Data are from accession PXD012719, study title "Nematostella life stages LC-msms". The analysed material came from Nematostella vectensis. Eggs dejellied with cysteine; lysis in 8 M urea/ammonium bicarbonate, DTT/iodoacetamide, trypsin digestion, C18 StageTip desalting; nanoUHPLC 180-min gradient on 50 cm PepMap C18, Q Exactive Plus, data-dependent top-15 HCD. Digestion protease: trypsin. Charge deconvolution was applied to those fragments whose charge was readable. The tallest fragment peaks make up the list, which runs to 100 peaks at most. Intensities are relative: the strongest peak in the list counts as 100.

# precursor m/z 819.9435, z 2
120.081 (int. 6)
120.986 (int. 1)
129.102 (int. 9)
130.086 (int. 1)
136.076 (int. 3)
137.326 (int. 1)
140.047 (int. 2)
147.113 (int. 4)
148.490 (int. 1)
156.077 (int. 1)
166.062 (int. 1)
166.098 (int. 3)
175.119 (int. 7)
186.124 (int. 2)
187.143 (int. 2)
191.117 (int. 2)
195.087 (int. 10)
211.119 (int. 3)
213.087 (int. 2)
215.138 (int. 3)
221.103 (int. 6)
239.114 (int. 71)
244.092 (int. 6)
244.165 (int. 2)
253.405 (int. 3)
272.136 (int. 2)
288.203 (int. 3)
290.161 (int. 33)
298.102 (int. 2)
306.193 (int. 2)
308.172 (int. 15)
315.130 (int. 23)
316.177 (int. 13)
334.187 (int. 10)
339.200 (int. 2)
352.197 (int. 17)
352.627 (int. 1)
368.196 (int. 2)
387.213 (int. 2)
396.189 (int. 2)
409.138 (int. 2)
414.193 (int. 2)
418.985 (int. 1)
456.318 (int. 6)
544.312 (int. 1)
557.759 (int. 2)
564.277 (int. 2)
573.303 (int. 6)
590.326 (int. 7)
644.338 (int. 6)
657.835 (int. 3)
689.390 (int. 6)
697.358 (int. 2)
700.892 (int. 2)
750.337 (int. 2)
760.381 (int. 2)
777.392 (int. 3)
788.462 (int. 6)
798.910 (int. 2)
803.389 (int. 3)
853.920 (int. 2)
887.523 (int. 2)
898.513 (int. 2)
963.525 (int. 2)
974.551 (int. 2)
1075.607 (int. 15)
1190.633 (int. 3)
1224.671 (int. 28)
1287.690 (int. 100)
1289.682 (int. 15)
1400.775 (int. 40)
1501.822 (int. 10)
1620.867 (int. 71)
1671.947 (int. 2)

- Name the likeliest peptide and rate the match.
  HTLPDTSVVVSTINR (99%)

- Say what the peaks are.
  175.119 is y1 | 590.326 is y5 | 689.390 is y6 | 788.462 is y7 | 887.523 is y8 | 974.551 is y9 | 1075.607 is y10 | 1190.633 is y11 | 1287.690 is y12 | 1400.775 is y13 | 700.892 is y13(2+) | 1501.822 is y14 | 239.114 is b2 | 352.197 is b3 | 564.277 is b5 | 272.136 is y2-17 | 573.303 is y5-17 | 221.103 is b2-18 | 334.187 is b3-18 | 211.119 is a2 | 187.143 is int(TL-28) | 213.087 is int(PD) | 215.138 is int(TL)

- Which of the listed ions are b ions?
  b2, b3 and b5.

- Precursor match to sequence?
  That is an error of -0.8 ppm, since the calculated m/z is 819.9441.